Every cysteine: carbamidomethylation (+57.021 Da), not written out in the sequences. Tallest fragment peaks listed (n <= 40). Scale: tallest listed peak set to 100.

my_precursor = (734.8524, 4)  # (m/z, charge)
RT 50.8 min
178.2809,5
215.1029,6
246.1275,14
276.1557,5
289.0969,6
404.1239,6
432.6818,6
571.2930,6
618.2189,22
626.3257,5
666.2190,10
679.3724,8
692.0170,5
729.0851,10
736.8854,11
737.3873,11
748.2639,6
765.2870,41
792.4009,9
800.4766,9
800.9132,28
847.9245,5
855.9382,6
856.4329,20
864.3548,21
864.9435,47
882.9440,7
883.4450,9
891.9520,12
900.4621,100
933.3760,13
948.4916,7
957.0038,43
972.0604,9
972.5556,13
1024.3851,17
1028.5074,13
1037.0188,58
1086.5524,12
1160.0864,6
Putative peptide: VDDCQFVCIAQQDYWRILNHVEK
Assignment confidence: 0.99
Alternatives: none close
Mods: only the fixed ones
Elemental formula: C129H194N36O39S2
Precursor mass error: +2.0 ppm
Explained intensity: 81%
Bonds covered: 12 of 22
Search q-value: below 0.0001
Measured neutral mass: 2935.380 Da
Stretches of unproven order: V1-D2, D3-Q5, Y14-L18, N19-V21, E22-K23
Peaks accounted for:
215.1029	b2
276.1557	y2
289.0969	int(CQ)
404.1239	int(DCQ)
618.2189	b5
626.3257	y5
679.3724	y10^2
736.8854	y11^2
737.3873	y11^2 M+1
748.2639	b6-NH3
765.2870	b6
792.4009	y12-NH3^2
800.9132	y12^2
855.9382	y13-H2O^2
856.4329	y13-NH3^2
864.3548	b7
864.9435	y13^2
891.9520	y14-NH3^2
900.4621	y14^2
948.4916	y15-NH3^2
957.0038	y15^2
1024.3851	b8
1028.5074	y16-NH3^2
1037.0188	y16^2
1086.5524	y17^2
1160.0864	y18^2

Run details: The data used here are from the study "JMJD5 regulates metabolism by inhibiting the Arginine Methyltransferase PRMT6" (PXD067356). The study covers Homo sapiens and Mus musculus. Sample conditions: genotype: JMJD5 catalytically dead mutant. The proteins had been digested by trypsin. Fragment spectra were generated by HCD and measured on Orbitrap Fusion Lumos.